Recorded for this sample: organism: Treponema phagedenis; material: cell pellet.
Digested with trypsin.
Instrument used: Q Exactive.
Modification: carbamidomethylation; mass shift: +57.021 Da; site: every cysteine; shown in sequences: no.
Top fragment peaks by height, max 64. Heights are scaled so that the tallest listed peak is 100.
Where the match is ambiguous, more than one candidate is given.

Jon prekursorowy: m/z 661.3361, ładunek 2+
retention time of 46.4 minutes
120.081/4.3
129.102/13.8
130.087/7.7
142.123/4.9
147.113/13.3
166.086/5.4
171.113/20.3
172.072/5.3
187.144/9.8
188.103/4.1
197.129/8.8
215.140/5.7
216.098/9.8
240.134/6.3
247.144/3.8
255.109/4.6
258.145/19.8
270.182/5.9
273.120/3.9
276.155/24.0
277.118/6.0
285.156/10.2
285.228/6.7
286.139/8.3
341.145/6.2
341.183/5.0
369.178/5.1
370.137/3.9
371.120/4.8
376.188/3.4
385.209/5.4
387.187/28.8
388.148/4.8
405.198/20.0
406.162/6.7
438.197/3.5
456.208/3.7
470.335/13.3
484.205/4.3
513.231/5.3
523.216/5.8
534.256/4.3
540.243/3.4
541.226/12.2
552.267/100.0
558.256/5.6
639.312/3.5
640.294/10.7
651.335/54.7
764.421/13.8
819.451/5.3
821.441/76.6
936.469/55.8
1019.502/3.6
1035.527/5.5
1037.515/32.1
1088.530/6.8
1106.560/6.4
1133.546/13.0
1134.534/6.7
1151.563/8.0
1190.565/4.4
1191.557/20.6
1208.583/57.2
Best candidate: IGNTDGLVFEEK (0.99)
PTMs: none
Error: +1.1 ppm
Backbone bonds with an ion: 11 of 11
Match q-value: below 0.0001
Labelled peaks: imm F 120.081, y1-H2O 129.102, y1-NH3 130.087, y1 147.113, b2 171.113, internal-GN 172.072, internal-NT-CO 188.103, internal-NT 216.098, internal-VF 247.144, internal-GNT-H2O 255.109, y2-H2O 258.145, internal-GLV 270.182, internal-GNT 273.120, y2 276.155, internal-FE 277.118, b3 285.156, internal-DGL 286.139, b4-NH3 369.178, internal-VFE 376.188, internal-DGLV 385.209, y3-H2O 387.187, internal-GNTD 388.148, y3 405.198, internal-FEE 406.162, b5-NH3 484.205, y4-H2O 534.256, b6-H2O 540.243, b6-NH3 541.226, y4 552.267, b6 558.256, y5 651.335, y6 764.421, y7 821.441, y8 936.469, y9-H2O 1019.502, y9 1037.515, y10-H2O 1133.546, y10-NH3 1134.534, y10 1151.563, y11-H2O 1190.565, y11-NH3 1191.557, y11 1208.583